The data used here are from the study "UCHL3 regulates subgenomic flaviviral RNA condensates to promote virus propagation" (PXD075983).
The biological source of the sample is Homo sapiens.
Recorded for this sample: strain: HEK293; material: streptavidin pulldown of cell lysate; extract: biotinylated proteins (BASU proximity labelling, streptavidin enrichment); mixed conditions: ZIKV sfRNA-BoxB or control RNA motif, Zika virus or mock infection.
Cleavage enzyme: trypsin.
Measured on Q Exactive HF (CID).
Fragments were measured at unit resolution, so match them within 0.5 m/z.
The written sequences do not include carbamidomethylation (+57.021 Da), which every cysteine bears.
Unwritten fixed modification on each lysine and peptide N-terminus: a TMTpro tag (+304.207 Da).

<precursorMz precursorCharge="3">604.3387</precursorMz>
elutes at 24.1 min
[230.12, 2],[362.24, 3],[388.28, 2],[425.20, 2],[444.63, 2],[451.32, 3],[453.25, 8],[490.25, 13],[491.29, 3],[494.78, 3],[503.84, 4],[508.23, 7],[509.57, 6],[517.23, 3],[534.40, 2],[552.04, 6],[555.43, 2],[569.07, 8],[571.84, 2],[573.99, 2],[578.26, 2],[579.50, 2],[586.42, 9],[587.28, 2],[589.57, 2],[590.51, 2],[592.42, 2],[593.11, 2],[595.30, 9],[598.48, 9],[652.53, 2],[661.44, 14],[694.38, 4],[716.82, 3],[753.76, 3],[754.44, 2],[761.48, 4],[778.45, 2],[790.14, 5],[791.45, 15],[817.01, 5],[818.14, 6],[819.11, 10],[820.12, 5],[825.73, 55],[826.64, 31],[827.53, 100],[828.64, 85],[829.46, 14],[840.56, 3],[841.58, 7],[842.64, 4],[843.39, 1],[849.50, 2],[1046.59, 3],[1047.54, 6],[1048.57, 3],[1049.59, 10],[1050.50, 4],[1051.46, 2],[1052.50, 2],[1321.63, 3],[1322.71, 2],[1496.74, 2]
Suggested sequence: GQPSSSNAGNKR (90%)
Elemental formula: C62[13C]14H129N21[15N]4O25 | Monoisotopic mass: 1809.9943 Da | Error: +0.0 ppm | Bonds covered: 6 of 11 | Protein's organism: Homo sapiens | Neutral mass: 1809.994 Da
Explained peaks: b1 = 362.24, b2 = 490.25, b2 isotope = 491.29, b8-H2O^2 = 508.23, y8^2 = 569.07, parent-H2O^3 = 598.48, y10-H2O^2 = 652.53, y10^2 = 661.44, y4 = 778.45, b11^2 = 819.11, y5 = 849.50, y10 = 1321.63, y10 isotope = 1322.71